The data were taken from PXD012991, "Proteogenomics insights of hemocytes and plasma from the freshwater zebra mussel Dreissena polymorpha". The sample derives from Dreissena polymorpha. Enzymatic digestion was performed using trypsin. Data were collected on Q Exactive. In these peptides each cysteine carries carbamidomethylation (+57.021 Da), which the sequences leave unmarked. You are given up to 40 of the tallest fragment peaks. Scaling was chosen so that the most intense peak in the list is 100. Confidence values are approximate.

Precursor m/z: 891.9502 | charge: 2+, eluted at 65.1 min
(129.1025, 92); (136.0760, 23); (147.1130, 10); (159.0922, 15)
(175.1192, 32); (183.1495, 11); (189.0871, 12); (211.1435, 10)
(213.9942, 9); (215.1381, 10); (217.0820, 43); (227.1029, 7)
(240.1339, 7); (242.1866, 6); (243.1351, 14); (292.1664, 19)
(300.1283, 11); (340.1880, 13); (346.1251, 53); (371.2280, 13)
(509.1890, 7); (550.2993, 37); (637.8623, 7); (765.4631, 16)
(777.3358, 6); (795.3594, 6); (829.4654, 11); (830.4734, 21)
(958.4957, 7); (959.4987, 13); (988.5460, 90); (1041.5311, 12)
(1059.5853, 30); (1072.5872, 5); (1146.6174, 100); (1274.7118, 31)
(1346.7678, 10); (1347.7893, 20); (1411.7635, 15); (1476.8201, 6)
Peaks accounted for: 175.1192 -> y1 +R; 550.2993 -> y4 +FVE; 988.5460 -> y8; 1059.5853 -> y9 +A; 1146.6174 -> y10 +S; 1274.7118 -> y11 +K; 637.8623 -> y11++; 217.0820 -> b2 +SE; 346.1251 -> b3 +E; 509.1890 -> b4 +Y; 795.3594 -> b7 +KSA; 777.3358 -> b7-H2O; 189.0871 -> a2; 183.1495 -> int PL-CO; 211.1435 -> int PL; 292.1664 -> int YK; 136.0760 -> Imm-Y
Best candidate: SEEYKSAPLIDFVER (prob. 0.99)
Chemical formula: C80H123N19O27
Calculated mass: 1781.8836 Da
Explained intensity: 60%
Backbone bonds with an ion: 8 of 14
Taxon: Dreissena polymorpha
Order not shown by the fragments: S1-E2, P8-D11, F12-E14